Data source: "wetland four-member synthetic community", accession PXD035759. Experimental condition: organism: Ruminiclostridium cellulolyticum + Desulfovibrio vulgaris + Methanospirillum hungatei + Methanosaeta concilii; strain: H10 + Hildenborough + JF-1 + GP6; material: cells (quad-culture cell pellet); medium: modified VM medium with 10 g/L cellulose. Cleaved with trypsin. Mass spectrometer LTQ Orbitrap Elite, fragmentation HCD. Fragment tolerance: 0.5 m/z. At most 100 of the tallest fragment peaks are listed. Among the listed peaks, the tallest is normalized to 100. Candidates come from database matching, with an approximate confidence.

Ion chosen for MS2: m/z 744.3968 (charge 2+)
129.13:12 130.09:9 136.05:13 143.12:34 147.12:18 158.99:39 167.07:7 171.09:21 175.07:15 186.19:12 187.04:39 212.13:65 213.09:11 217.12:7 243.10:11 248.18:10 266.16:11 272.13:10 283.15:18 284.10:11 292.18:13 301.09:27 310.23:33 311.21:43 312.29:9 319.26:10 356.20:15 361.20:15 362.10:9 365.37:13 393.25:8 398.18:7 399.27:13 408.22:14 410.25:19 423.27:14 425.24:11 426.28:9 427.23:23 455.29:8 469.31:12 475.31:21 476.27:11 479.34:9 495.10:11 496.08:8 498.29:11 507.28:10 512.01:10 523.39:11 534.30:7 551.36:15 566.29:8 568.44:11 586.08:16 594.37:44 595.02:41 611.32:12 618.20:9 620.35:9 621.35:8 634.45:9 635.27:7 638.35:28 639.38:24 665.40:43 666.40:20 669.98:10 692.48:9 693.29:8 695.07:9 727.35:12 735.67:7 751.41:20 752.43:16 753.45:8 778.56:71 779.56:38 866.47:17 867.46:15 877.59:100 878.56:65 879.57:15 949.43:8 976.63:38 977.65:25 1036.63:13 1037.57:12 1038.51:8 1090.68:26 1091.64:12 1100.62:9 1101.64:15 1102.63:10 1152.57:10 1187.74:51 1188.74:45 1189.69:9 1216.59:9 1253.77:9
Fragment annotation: 129.13: y1-H2O; 136.05: imm(Y); 147.12: y1; 158.99: a2; 187.04: b2; 283.15: b3-H2O; 292.18: y2-H2O; 301.09: b3; 310.23: y2; 398.18: b4; 423.27: y3; 534.30: y4-NH3; 551.36: y4; 594.37: y10²⁺; 611.32: b6; 665.40: y5; 666.40: y5 iso1; 692.48: b7-H2O; 735.67: precursor-H2O²⁺; 778.56: y6; 779.56: y6 iso1; 877.59: y7; 878.56: y7 iso1; 976.63: y8; 977.65: y8 iso1; 1090.68: y9; 1091.64: y9 iso1; 1187.74: y10; 1188.74: y10 iso1
Top candidate: DANPNVVLNQLYK - very strong
PTMs: none
Explained intensity: 47%
Bond coverage: 11 of 12
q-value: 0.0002
From protein: DNA gyrase subunit A (gyrA, B8I2A6)
Residues: 312-324
Order not shown by the fragments: D1-A2